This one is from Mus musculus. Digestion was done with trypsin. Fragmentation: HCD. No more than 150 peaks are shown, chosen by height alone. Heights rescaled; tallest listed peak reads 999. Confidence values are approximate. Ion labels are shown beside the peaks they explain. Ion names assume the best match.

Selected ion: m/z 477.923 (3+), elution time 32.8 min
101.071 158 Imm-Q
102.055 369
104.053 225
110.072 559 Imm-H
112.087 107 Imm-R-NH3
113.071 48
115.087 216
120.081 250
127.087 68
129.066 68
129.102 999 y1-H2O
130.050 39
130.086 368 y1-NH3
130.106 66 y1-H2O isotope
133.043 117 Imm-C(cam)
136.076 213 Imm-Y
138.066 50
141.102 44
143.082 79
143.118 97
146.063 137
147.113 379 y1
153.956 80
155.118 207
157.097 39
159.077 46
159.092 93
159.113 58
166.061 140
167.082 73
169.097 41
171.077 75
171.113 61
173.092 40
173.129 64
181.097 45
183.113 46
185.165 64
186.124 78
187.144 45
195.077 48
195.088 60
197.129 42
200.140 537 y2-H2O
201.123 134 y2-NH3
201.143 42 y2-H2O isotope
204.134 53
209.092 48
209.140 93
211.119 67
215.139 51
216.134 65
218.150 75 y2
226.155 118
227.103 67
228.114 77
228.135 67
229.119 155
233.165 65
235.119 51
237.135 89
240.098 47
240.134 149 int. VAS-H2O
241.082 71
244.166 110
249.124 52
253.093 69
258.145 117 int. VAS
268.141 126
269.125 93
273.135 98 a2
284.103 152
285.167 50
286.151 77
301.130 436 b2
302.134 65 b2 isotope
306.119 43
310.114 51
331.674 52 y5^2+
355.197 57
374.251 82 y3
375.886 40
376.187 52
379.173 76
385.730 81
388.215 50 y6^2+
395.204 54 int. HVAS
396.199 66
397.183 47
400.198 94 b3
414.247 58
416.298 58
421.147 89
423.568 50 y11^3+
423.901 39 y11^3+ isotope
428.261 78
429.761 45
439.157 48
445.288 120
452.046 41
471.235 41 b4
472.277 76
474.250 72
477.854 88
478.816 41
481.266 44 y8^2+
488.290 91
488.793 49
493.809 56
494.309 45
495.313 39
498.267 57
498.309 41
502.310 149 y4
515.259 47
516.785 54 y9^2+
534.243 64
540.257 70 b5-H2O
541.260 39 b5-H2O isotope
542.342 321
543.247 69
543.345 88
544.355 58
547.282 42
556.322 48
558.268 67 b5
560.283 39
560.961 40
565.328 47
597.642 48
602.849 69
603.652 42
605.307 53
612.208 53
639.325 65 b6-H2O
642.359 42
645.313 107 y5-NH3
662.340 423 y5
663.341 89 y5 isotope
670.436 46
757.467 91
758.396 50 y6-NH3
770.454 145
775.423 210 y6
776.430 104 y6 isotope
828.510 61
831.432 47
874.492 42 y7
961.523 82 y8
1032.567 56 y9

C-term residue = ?
That is lysine (K).

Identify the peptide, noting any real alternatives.
  YHVASVLC[Carbamidomethyl]QRAK - 99%